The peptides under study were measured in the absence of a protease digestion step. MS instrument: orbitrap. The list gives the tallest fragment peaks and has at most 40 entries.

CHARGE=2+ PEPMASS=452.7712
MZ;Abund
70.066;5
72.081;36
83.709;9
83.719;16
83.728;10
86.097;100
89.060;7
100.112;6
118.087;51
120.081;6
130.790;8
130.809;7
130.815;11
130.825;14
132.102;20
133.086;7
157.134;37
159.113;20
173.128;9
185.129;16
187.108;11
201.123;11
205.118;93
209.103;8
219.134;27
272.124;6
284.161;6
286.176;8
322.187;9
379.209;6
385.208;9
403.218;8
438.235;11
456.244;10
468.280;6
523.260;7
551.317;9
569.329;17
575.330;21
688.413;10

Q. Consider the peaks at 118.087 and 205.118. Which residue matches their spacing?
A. gap=87.031; residue=serine (S); residue mass=87.032

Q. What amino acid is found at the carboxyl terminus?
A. V = valine.

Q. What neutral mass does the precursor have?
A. It comes to 903.528 Da, via (m/z − 1.00728) × 2.

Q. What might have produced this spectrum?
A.
  ALTSTLISV | 99%

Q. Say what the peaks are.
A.
86.097 → imm L/I
205.118 → y2
118.087 → y1
157.134 → a2
72.081 → imm V
569.329 → b6-H2O
185.129 → b2
187.108 → y2-H2O
201.123 → IS internal
456.244 → b5-H2O
173.128 → IS-CO internal
286.176 → b3
403.218 → LTST internal

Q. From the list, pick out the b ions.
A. b2 and b3.